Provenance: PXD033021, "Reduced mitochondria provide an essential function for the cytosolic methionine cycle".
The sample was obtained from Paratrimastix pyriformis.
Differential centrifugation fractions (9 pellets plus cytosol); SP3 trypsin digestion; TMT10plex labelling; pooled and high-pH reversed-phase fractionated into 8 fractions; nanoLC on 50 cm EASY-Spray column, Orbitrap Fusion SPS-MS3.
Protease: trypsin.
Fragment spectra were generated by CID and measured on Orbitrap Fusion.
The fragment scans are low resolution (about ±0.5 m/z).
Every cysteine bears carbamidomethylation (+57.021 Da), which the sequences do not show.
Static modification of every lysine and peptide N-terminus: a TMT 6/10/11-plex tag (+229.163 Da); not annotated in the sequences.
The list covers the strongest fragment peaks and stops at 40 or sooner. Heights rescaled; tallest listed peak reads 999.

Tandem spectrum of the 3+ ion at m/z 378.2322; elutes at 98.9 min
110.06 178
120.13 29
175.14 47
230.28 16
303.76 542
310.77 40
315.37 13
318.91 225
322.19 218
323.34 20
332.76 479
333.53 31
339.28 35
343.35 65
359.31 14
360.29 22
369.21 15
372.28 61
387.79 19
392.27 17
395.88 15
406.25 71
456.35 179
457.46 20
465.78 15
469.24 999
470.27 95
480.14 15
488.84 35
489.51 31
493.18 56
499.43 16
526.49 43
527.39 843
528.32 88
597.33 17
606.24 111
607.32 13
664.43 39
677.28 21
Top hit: LLAHFFR
Certainty: 0.99
Other contenders: nothing close
Modifications: only the fixed ones; Monoisotopic mass: 1131.6756 Da; Mass error: -0.7 ppm; Intensity explained: 86%; Cleavages seen: 6 of 6; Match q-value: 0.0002; Protein's organism: Paratrimastix pyriformis; Precursor neutral mass: 1131.675 Da; Order not fixed by the main ion series: none
Annotated peaks: y3 = 469.24 | b3 = 527.39 | y4²⁺ = 303.76 | b4²⁺ = 332.76 | y2 = 322.19 | b2 = 456.35 | imm H = 110.06 | y4 = 606.24 | y3 M+1 = 470.27 | b3 M+1 = 528.32 | b5²⁺ = 406.25 | b1 = 343.35 | p-H2O³⁺ = 372.28 | y1 = 175.14 | b4 = 664.43 | y5²⁺ = 339.28 | imm F = 120.13 | y5 = 677.28 | b2 M+1 = 457.46 | y4 M+1 = 607.32